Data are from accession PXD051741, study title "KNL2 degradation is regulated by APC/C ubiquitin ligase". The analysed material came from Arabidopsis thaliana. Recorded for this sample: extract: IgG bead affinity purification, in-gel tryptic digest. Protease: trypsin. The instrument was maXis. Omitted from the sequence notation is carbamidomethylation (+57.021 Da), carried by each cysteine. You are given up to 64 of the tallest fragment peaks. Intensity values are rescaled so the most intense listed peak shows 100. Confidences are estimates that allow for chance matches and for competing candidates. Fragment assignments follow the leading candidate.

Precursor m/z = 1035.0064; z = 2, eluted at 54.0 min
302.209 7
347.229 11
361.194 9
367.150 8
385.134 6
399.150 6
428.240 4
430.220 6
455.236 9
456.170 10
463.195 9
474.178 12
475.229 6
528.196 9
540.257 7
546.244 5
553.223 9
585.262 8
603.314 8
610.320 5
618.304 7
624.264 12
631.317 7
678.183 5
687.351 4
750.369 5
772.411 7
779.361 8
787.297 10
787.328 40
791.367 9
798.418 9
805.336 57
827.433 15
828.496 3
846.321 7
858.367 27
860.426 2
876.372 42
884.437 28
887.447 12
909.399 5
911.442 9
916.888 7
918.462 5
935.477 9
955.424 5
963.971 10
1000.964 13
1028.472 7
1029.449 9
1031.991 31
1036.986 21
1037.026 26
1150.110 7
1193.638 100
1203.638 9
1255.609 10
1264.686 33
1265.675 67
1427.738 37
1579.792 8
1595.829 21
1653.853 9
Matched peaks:
- y3, 347.229
- y8, 884.437
- y11, 1193.638
- y12, 1264.686
- y13, 1427.738
- y15, 1595.829
- y15^2+, 798.418
- b5, 474.178
- b8, 805.336
- b9, 876.372
- b4-H2O, 399.150
- b5-H2O, 456.170
- b6-H2O, 553.223
- b7-H2O, 624.264
- b8-H2O, 787.328
- b9-H2O, 858.367
Match: EATN[+0.9840]GPAYAPIVAYESSSLK (confidence 0.80)
Neutral mass: 2067.998 Da